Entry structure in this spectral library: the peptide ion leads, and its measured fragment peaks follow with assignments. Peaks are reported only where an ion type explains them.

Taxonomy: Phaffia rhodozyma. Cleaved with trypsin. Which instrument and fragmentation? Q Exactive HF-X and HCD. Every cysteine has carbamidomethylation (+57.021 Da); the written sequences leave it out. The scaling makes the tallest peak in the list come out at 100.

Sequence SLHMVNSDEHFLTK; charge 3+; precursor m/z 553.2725
110.072: 100 <imm(H)>, 120.081: 22 <imm(F)>, 129.102: 67 <y1-18>, 130.086: 37 <y1-17>, 147.113: 44 <y1>, 173.128: 62 <a2>, 201.123: 22 <b2>, 248.160: 21 <y2>, 320.172: 14 <b3-18>, 338.181: 33 <b3>
469.222: 14 <b4>, 486.566: 37 <y12^3>, 508.313: 14 <y4>, 575.750: 11 <b10^2>, 645.371: 11 <y5>, 729.346: 13 <y12^2>
P(correct): 99%

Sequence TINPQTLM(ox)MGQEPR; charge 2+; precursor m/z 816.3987
175.119: 17 <y1>, 187.144: 100 <a2>, 215.139: 51 <b2>, 226.118: 36 <int PQ>, 272.172: 72 <y2>, 309.155: 10 <int PQT-18>, 327.166: 20 <int PQT>, 329.182: 28 <b3>, 340.161: 14 <int NPQ>, 529.273: 10 <y4>
586.296: 34 <y5>, 620.311: 14 <y11-64^2>, 643.305: 21 <y11-18^2>, 652.310: 78 <y11^2>, 717.335: 26 <y6>, 800.372: 15 <y7-64>, 864.371: 35 <y7>, 913.453: 11 <y8-64>, 977.455: 27 <y8>, 1014.506: 26 <y9-64>
1078.506: 40 <y9>, 1239.612: 33 <y11-64>, 1303.617: 36 <y11>
P(correct): 98%

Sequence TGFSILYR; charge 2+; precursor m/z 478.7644
120.081: 100 <imm(F)>, 131.081: 11 <a2>, 136.076: 17 <imm(Y)>, 158.092: 2 <y1-17>, 159.076: 22 <b2>, 173.128: 4 <int SI-28>, 175.119: 21 <y1>, 177.102: 5 <int GF-28>, 201.123: 4 <int SI>, 205.097: 3 <int GF>
207.113: 7 <int FS-28>, 235.108: 8 <int FS>, 249.160: 4 <int LY-28>, 277.153: 2 <int LY>, 288.134: 5 <b3-18>, 306.145: 7 <b3>, 314.208: 2 <int SIL>, 321.155: 6 <y2-17>, 338.182: 9 <y2>, 375.166: 6 <b4-18>
434.238: 4 <y3-17>, 451.265: 29 <y3>, 469.760: 2 <parent-18^2>, 488.249: 2 <b5-18>, 564.350: 27 <y4>, 633.370: 2 <y5-18>, 651.382: 73 <y5>, 780.434: 2 <y6-18>, 798.448: 20 <y6>, 855.471: 18 <y7>
P(correct): 99%